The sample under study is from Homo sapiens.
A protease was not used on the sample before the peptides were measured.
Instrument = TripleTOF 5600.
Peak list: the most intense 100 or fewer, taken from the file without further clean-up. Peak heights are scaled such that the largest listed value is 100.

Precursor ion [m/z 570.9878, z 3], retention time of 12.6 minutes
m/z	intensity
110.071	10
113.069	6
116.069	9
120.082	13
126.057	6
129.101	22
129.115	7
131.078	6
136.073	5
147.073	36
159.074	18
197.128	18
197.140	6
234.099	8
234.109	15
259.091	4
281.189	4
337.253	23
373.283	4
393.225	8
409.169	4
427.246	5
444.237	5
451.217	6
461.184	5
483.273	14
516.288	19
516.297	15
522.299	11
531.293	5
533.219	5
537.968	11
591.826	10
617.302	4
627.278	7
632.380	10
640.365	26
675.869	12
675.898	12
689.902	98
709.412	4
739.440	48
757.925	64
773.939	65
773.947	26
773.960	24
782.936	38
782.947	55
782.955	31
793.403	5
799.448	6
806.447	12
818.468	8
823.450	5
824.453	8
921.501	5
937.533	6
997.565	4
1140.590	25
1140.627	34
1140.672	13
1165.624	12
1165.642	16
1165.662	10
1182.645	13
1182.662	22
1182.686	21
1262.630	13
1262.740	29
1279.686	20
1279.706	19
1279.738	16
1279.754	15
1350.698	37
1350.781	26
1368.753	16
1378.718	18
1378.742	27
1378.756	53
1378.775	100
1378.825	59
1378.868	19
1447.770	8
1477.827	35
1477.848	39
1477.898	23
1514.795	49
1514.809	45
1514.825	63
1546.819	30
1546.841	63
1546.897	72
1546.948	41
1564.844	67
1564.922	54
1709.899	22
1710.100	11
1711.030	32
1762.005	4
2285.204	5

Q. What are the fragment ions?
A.
| m/z | ion |
|---|---|
| 1378.775 | b13+ |
| 689.902 | b13++ |
| 1546.897 | b15-H2O+ |
| 1564.844 | b15+ |
| 773.939 | b15-H2O++ |
| 757.925 | y15++ |
| 1514.825 | y15+ |
| 782.947 | b15++ |
| 739.440 | b14++ |
| 1477.848 | b14+ |
| 147.073 | y2+ |
| 1350.781 | a13+ |
| 197.128 | b2+ |
| 234.109 | y3+ |
| 806.447 | y16++ |
| 537.968 | y16+++ |
| 632.380 | b12++ |
| 818.468 | b16++ |
| 129.115 | imm. R |
| 921.501 | b9-NH3+ |
| 709.412 | y14++ |

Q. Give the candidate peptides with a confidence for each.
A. VPPASRSRSVLLDVSAG
Assignment confidence: very high, 99%